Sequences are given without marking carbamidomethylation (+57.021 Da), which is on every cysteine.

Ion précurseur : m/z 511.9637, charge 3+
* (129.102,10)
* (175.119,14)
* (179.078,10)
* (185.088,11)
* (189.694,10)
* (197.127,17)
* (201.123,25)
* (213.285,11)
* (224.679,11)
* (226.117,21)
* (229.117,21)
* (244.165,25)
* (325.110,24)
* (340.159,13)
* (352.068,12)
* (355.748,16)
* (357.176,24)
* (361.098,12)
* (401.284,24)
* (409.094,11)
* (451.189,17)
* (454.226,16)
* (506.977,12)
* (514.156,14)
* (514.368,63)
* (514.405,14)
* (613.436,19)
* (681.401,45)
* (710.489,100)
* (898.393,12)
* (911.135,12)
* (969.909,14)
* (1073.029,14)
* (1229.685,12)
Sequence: VEQPQNQPVLLLR
Assignment confidence: 0.99
Other candidates: none
Theoretical neutral mass: 1532.8675 Da
Matched intensity: 54%
Source protein: BFN domain-containing protein (MSMEG_3645, A0QYG0)
Position in protein: 11-23
Fragment assignments:
* (129.102,10) (none)
* (175.119,14) (y1)
* (179.078,10) (none)
* (185.088,11) (none)
* (189.694,10) (none)
* (197.127,17) (int(PV))
* (201.123,25) (a2)
* (213.285,11) (none)
* (224.679,11) (none)
* (226.117,21) (int(QP))
* (229.117,21) (b2)
* (244.165,25) (none)
* (325.110,24) (none)
* (340.159,13) (int(PQN))
* (352.068,12) (none)
* (355.748,16) (y6++)
* (357.176,24) (b3)
* (361.098,12) (none)
* (401.284,24) (y3)
* (409.094,11) (none)
* (451.189,17) (none)
* (454.226,16) (b4)
* (506.977,12) (none)
* (514.156,14) (none)
* (514.368,63) (y4)
* (514.405,14) (none)
* (613.436,19) (y5)
* (681.401,45) (none)
* (710.489,100) (y6)
* (898.393,12) (none)
* (911.135,12) (none)
* (969.909,14) (none)
* (1073.029,14) (none)
* (1229.685,12) (none)

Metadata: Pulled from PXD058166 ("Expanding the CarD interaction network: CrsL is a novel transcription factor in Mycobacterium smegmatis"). The material is from Mycolicibacterium smegmatis. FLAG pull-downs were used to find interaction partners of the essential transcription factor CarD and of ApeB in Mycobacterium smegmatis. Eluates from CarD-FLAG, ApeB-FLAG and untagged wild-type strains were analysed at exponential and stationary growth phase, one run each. The sample: material: cells; genotype: CarD-FLAG; treatment: anhydrotetracycline induction; dose: 1 ng/mL anhydrotetracycline; time: stationary phase (24 h); medium: Middlebrook 7H9 with 0.2% glycerol and 0.05% Tween 80; extract: anti-FLAG immunoprecipitation eluate. The digesting enzyme was trypsin. Setup: Orbitrap Fusion Lumos, HCD.